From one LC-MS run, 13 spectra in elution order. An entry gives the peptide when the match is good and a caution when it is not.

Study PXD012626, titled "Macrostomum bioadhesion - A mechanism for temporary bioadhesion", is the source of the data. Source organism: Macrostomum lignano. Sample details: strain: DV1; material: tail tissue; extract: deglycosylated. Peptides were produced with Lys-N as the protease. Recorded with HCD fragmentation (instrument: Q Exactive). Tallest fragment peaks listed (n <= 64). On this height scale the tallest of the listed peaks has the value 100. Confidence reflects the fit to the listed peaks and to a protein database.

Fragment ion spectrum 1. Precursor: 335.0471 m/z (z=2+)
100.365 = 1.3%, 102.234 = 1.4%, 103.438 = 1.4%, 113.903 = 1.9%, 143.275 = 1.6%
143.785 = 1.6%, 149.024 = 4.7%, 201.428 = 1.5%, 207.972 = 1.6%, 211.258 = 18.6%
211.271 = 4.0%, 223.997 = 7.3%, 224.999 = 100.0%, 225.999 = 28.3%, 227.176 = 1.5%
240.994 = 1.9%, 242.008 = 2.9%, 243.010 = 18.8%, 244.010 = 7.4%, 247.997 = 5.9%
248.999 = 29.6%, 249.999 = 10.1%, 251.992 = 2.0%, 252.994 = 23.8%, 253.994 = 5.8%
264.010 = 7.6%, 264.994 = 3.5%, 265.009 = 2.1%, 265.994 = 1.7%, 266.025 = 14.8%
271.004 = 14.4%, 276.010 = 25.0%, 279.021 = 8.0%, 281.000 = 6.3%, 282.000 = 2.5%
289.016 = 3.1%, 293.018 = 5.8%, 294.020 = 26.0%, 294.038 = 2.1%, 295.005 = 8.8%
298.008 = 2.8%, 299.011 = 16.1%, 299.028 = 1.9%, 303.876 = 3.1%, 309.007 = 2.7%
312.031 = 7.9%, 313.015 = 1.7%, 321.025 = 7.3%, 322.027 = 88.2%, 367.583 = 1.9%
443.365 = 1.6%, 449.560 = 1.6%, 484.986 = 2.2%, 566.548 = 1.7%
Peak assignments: nothing assigned
ID: no reliable match

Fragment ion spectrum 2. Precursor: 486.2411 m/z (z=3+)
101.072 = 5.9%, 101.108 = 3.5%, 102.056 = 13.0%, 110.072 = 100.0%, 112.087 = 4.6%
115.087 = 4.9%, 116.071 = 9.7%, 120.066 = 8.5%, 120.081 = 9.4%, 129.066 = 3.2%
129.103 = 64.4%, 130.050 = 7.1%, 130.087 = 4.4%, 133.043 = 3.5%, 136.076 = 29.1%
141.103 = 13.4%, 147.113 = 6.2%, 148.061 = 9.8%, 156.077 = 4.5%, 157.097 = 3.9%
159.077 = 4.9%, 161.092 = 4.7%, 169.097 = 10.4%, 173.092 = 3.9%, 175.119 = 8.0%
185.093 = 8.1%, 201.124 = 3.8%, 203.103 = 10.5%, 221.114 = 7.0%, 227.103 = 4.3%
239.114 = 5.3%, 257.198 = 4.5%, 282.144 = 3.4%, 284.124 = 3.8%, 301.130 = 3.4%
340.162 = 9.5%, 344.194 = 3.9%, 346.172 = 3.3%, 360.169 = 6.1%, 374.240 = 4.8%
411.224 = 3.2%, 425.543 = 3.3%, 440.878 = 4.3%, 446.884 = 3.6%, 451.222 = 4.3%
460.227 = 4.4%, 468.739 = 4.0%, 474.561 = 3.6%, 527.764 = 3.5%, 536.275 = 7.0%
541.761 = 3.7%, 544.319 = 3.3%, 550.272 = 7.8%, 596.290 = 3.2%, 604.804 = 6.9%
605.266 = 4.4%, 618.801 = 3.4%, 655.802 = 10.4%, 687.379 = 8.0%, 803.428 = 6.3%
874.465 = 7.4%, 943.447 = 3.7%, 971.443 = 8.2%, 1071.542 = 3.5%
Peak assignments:
120.07 → y1 +T
221.11 → y2 +T
468.74 → b7(2+)
550.27 → b8(2+) +Y
618.80 → b9(2+) +H
102.06 → y1-H2O
203.10 → y2-H2O
340.16 → y3-H2O
655.80 → y10-H2O(2+)
360.17 → b5-NH3(2+)
460.23 → b7-NH3(2+)
541.76 → b8-NH3(2+)
101.11 → a1
201.12 → int(LS)
239.11 → int(HT)
301.13 → int(YH)
101.07 → immonium Q
110.07 → immonium H
112.09 → immonium R-NH3
133.04 → immonium C(cam)
136.08 → immonium Y
ID: KC(cam)RYQLSYHTT (80%)

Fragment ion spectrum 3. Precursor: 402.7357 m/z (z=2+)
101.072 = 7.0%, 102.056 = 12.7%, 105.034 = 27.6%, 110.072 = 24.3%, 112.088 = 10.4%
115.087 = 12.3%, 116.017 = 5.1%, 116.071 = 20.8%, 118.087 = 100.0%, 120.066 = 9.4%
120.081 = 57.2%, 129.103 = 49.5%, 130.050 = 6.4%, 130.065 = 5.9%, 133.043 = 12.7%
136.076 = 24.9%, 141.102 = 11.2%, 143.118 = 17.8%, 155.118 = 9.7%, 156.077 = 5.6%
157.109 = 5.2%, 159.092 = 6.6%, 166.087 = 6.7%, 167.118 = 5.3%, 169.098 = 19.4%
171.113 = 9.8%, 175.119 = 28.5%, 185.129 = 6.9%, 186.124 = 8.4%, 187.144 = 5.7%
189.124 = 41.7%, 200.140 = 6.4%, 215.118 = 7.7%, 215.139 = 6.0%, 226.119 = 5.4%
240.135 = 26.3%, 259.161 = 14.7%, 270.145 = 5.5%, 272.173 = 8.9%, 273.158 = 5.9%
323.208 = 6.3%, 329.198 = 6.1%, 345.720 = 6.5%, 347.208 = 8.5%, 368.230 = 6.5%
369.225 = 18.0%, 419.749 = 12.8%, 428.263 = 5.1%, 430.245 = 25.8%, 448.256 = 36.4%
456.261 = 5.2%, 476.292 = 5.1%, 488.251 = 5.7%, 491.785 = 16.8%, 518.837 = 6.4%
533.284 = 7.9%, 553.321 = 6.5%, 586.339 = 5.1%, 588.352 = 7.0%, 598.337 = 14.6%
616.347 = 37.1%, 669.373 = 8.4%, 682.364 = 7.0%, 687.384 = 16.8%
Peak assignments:
118.09 → y1 +V
189.12 → y2 +A
200.14 → b2 +KA
347.21 → b3 +F
448.26 → b4 +T
273.16 → b5(2+) +P
616.35 → b6 +A
687.38 → b7 +A
171.11 → y2-H2O
329.20 → b3-H2O
430.25 → b4-H2O
598.34 → b6-H2O
669.37 → b7-H2O
588.35 → a6
240.14 → int(PAA)
270.15 → int(TPA)
120.08 → immonium F
ID: KAFTPAAV (95%)
Theoretical neutral mass: 803.4541 Da
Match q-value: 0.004

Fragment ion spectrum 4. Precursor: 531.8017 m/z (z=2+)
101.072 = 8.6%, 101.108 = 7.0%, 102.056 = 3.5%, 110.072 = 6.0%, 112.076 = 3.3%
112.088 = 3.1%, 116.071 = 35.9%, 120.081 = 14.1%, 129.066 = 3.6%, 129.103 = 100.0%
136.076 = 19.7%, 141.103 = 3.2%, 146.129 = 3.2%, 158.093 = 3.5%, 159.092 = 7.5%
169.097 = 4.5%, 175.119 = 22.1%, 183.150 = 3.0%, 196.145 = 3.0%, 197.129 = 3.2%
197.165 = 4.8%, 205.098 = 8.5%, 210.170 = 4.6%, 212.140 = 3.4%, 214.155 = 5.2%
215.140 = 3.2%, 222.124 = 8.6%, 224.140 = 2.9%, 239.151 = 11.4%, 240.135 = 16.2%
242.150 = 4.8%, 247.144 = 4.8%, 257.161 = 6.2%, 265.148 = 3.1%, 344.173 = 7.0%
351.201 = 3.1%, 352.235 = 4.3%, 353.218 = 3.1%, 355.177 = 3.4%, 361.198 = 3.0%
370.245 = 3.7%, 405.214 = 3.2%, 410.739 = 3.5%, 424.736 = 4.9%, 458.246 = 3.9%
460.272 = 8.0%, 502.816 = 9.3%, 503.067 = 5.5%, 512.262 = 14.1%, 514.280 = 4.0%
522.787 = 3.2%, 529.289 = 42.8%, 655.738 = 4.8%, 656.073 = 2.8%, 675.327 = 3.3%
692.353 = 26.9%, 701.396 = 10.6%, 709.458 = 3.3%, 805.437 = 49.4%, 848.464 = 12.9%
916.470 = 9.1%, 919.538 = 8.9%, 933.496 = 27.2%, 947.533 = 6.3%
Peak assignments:
116.07 → y1 +P
215.14 → y2 +V
701.40 → b6
351.20 → b6(2+)
848.46 → b7 +F
424.74 → b7(2+)
947.53 → b8 +V
197.13 → y2-H2O
212.14 → b2-H2O
101.11 → a1
919.54 → a8
112.09 → immonium R-NH3
120.08 → immonium F
ID: KTRTVDFVP (70%)
Probably mixed in: KQLYPAWR (2+), giving y1 175.12, b2 257.16, y2 361.20, b3 370.25, y4 529.29, y5 692.35, y6 805.44, y7 933.50

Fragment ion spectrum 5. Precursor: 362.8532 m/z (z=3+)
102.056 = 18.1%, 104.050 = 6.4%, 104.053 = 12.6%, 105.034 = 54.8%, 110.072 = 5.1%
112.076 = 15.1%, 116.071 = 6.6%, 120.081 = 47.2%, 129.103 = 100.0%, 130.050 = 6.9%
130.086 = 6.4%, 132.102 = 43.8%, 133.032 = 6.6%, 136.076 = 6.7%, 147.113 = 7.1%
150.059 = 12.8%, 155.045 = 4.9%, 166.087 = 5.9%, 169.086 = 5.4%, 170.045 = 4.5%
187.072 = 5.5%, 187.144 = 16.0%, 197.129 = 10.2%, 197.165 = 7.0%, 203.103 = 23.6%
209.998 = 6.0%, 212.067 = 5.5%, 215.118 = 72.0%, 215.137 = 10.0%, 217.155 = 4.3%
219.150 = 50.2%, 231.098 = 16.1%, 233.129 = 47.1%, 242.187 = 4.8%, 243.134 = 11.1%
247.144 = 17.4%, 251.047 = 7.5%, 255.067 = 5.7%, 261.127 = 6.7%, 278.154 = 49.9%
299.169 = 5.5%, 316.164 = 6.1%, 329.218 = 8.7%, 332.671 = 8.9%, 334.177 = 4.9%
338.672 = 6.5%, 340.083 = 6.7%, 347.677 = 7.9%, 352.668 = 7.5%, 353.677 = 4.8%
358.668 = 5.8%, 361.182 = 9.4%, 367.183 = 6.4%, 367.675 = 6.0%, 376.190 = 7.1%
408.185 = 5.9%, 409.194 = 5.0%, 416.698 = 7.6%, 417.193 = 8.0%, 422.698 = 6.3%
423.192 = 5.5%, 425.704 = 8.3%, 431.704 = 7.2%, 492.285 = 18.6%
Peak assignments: nothing assigned
ID: not identified

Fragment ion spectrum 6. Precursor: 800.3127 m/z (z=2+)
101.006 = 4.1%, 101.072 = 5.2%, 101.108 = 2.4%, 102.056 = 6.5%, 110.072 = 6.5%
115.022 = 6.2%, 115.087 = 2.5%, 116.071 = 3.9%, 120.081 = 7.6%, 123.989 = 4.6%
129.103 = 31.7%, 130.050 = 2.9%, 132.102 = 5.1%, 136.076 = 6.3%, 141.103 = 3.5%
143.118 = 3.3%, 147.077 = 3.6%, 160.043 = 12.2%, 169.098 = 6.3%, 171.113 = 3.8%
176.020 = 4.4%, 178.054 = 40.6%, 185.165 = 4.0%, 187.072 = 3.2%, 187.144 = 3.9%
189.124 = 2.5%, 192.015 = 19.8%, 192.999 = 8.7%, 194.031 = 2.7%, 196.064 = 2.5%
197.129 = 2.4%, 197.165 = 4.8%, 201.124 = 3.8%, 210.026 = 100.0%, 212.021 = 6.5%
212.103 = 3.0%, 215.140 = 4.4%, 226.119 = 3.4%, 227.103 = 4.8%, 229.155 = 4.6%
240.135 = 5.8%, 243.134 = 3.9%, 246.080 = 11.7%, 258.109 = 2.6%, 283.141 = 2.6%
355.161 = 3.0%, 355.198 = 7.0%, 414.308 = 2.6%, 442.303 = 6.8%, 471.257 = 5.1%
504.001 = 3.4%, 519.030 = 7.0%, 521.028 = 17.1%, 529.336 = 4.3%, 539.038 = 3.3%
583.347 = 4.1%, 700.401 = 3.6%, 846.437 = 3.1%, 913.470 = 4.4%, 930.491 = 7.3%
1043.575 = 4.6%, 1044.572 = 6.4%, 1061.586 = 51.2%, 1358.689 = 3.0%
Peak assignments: nothing assigned
ID: no peptide assigned

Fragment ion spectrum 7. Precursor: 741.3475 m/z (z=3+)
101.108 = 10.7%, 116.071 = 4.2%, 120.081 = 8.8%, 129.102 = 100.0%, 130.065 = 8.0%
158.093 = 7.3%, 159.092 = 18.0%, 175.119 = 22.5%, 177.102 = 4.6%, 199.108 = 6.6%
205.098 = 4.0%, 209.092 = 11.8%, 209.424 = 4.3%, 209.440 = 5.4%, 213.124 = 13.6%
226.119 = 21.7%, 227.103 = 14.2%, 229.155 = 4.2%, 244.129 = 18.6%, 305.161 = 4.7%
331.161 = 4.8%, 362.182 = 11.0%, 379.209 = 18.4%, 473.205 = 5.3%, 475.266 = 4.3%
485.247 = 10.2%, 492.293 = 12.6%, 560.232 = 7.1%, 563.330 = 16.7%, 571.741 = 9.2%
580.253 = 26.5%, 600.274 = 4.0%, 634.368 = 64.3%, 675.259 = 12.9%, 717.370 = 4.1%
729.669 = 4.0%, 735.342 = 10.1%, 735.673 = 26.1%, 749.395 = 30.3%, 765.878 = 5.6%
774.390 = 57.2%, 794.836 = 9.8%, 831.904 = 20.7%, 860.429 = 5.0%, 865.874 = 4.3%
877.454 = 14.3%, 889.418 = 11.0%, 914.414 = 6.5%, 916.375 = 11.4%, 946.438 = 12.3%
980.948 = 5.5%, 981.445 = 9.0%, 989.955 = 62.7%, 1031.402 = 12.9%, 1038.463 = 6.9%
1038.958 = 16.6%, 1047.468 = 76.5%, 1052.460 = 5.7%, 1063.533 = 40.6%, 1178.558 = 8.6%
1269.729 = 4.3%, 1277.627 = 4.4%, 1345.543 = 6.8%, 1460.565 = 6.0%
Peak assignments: nothing assigned
ID: no reliable match

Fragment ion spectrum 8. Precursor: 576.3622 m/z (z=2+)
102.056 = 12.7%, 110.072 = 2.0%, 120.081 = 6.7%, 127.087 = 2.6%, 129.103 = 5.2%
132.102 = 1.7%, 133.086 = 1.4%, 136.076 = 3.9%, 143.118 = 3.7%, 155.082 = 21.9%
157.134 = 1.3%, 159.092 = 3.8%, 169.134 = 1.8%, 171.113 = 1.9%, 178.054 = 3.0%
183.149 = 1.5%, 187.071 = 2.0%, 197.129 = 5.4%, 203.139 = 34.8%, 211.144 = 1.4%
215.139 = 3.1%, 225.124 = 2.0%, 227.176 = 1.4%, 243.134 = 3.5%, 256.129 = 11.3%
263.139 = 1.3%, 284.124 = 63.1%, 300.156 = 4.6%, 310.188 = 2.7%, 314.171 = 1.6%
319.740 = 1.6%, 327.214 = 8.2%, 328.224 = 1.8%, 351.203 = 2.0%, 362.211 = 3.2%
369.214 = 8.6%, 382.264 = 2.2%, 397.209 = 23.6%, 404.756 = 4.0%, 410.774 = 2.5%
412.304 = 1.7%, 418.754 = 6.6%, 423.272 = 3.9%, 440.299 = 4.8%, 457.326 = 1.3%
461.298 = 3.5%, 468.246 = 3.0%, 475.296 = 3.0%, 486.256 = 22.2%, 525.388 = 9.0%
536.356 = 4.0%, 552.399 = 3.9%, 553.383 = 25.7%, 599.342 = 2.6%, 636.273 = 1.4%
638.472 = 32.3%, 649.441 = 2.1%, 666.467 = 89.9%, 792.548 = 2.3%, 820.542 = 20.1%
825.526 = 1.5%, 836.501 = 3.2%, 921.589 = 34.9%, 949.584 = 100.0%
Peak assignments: nothing assigned
ID: no confident match

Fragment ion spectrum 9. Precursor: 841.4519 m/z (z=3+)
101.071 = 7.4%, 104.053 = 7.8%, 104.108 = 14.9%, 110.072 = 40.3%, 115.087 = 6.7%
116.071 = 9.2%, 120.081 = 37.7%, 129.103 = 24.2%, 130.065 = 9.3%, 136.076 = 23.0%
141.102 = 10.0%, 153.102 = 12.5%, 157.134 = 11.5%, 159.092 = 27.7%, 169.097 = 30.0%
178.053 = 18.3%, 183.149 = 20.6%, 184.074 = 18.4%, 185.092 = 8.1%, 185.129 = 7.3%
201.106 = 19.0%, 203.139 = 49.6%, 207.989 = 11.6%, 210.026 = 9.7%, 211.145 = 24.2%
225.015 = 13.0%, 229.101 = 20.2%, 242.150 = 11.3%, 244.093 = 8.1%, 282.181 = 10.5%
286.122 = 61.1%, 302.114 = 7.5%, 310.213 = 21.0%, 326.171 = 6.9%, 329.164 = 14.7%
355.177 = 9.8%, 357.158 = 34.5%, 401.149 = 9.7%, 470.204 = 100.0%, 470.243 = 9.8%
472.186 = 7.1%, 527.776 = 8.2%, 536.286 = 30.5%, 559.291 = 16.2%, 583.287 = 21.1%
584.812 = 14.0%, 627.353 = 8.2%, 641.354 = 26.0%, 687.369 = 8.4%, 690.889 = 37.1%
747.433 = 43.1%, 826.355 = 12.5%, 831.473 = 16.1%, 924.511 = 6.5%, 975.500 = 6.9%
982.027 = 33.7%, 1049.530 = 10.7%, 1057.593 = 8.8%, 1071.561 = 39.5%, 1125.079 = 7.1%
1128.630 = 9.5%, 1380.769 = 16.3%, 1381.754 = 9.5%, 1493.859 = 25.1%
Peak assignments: nothing assigned
ID: unknown

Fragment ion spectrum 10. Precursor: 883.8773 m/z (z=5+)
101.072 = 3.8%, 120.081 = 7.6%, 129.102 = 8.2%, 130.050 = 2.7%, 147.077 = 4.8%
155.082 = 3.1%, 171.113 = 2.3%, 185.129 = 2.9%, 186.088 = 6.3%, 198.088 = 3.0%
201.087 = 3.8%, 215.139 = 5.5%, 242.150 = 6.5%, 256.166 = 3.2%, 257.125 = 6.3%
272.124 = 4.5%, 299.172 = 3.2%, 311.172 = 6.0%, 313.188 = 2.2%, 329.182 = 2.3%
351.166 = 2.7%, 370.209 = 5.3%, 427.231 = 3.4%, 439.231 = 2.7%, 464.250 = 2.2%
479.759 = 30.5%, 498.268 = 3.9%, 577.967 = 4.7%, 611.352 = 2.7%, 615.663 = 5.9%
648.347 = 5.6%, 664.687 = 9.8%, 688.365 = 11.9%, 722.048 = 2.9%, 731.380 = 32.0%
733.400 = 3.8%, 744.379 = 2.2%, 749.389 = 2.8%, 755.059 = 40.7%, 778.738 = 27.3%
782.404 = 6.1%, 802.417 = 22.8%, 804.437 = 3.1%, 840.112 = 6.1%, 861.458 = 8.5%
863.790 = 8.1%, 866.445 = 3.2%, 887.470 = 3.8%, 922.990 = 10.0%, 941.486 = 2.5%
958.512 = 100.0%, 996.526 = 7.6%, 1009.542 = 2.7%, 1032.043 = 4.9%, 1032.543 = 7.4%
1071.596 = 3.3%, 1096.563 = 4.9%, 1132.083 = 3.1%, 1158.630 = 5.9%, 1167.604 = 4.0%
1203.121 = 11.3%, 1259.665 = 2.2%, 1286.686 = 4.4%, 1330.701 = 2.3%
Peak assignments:
887.47 → y7
1259.67 → y10 +KDE
866.45 → y14(2+)
577.97 → y14(3+)
1071.60 → y18(2+)
958.51 → b8
479.76 → b8(2+)
941.49 → b8-NH3
101.07 → immonium Q
120.08 → immonium F
ID: KSLEC(cam)QLVDFLARGRC(cam)RIAPLLSPIVYKDEVHLMQLF (60%)

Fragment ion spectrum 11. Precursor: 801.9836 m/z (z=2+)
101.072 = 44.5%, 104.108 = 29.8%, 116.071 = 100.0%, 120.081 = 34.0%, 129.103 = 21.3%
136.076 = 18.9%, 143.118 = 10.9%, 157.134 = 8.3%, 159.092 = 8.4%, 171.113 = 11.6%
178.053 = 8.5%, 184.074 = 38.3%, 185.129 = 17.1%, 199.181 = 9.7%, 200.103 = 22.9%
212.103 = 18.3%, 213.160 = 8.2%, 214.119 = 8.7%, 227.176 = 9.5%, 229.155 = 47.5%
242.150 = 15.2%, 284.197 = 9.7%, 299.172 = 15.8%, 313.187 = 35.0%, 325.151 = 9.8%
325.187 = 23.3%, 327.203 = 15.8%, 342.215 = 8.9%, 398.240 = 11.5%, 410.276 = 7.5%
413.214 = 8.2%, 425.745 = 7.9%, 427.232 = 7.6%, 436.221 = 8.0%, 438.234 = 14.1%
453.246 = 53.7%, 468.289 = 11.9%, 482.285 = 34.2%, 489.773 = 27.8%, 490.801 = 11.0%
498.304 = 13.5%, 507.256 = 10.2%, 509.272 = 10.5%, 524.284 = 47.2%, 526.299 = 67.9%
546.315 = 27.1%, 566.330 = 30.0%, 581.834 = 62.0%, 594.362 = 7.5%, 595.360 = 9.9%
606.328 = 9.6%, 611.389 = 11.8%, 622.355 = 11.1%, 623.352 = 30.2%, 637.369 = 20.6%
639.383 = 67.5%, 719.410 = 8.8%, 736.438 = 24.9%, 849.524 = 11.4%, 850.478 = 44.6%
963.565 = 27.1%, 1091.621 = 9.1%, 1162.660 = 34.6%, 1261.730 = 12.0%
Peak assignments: nothing assigned
ID: unassigned

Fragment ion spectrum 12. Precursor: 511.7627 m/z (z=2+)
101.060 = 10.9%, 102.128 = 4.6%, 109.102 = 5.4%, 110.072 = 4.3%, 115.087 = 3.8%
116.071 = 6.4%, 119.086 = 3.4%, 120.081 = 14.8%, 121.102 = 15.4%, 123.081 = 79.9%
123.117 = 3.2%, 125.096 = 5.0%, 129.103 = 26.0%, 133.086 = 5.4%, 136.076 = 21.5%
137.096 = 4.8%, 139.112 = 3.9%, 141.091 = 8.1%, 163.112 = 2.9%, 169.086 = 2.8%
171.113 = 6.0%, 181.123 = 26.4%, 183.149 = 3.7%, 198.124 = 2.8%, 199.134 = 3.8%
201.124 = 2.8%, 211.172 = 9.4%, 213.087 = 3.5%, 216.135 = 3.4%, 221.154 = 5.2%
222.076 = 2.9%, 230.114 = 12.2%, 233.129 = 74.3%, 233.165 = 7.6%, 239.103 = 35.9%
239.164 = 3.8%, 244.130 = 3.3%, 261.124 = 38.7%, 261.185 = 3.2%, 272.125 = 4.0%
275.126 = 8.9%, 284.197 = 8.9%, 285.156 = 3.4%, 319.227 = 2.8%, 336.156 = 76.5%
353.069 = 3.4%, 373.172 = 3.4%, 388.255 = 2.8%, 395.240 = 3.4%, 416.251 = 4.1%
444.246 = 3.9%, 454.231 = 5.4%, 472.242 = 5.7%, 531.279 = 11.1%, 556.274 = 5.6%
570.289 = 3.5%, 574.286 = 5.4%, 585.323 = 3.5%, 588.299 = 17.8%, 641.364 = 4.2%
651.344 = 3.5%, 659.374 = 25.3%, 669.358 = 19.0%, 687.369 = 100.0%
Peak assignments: nothing assigned
ID: no peptide assigned

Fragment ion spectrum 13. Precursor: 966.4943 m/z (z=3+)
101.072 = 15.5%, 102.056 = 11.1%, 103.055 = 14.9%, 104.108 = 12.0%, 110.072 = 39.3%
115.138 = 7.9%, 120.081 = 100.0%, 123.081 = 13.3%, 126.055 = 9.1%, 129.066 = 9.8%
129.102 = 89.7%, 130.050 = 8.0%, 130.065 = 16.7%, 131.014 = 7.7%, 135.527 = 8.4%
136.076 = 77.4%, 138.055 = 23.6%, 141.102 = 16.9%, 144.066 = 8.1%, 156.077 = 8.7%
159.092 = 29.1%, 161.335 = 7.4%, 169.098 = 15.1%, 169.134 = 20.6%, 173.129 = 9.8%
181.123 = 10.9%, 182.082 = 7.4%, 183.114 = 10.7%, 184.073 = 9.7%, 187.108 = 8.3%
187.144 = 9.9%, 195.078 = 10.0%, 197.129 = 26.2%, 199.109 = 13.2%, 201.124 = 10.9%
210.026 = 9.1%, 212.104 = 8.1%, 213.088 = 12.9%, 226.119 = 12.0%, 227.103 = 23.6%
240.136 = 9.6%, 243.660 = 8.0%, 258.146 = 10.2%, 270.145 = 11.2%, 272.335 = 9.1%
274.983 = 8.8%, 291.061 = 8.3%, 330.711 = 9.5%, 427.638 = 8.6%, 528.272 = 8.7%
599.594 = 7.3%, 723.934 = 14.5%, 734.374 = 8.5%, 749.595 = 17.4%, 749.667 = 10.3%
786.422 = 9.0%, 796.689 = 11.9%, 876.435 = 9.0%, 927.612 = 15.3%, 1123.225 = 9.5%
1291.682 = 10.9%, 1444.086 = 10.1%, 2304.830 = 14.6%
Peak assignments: nothing assigned
ID: not identified